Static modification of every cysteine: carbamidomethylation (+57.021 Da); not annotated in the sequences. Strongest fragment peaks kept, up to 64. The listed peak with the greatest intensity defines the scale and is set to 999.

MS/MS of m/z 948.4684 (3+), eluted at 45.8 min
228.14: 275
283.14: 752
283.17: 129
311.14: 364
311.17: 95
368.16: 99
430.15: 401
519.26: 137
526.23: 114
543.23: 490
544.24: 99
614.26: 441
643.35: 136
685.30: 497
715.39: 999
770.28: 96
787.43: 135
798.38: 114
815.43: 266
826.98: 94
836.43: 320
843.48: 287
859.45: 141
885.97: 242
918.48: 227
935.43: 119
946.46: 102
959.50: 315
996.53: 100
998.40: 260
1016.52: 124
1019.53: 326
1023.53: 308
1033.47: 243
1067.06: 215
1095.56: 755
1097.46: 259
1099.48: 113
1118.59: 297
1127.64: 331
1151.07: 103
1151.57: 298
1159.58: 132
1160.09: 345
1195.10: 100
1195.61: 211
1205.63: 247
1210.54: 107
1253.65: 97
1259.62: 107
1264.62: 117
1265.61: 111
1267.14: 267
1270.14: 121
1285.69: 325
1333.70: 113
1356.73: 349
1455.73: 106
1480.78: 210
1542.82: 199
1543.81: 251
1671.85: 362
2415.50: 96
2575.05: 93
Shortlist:
1. YFGSAQGSQFVEWASAGNLKPVWASR [99%]
Formula: C131H187N35O37
Precursor error: +0.2 ppm
Matched intensity: 54%
Bonds covered: 17 of 25
Protein match: Aldehyde dehydrogenase family 16 member A1 (ALDH16A1, Q8IZ83)
Observed mass: 2842.383 Da
Peaks accounted for: 715.39: y6; 1095.56: y20^2+; 283.14: a2; 311.14: b2; 1671.85: y15; 1356.73: y13; 1160.09: y21^2+ 13C; 1127.64: y10; 1285.69: y12; 836.43: y15^2+; 959.50: y17^2+; 1023.53: y18^2+; 843.48: y7; 228.14: internal-NL; 1267.14: y24^2+; 1543.81: y14 13C; 885.97: y16^2+; 1067.06: y19^2+; 1195.61: y22^2+ 13C; 1542.82: y14; 519.26: y4; 643.35: y12^2+; 1159.58: y21^2+; 526.23: b5; 1151.07: y21-17^2+; 1195.10: y22^2+; 368.16: b3

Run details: Taxon: Homo sapiens. The sample: run type: fraction series; strain: Hep3B; material: cells; health: hepatocellular carcinoma; method: Q Exactive, data-dependent LC-MS/MS; fraction: fraction 19. MS/MS fragmentation: HCD.